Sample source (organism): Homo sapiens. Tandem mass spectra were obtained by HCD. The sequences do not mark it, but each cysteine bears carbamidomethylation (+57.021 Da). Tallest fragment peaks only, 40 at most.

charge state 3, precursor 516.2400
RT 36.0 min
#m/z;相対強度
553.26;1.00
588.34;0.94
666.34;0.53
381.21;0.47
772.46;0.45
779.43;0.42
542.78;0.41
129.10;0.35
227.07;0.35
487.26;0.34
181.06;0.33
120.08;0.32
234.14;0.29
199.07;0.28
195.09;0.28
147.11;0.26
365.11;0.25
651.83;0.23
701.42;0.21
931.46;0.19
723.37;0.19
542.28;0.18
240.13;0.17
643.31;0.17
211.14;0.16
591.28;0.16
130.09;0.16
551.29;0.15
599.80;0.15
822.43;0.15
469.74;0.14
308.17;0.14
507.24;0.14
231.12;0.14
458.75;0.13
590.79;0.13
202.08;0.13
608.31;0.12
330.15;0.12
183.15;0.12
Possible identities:
#1 EDSNQGHLIGDFSK (confidence 0.90)
Chemical formula: C65H99N19O25
Intensity explained: 61%
Cleavages seen: 11 of 13
Protein match: M-phase inducer phosphatase 3 (CDC25C, P30307)
Protein positions: 275-288
Peak annotations:
147.11 y1
234.14 y2
381.21 y3
553.26 y5
666.34 y6
779.43 y7
458.75 y8++
487.26 y9++
551.29 y10++
608.31 y11++
651.83 y12++
129.10 y1-H2O
130.09 y1-NH3
542.28 y10-H2O++
542.78 y10-NH3++
599.80 y11-NH3++
643.31 y12-NH3++
227.07 b2-H2O
195.09 internal GH
202.08 internal SN
308.17 internal GHL
120.08 immonium F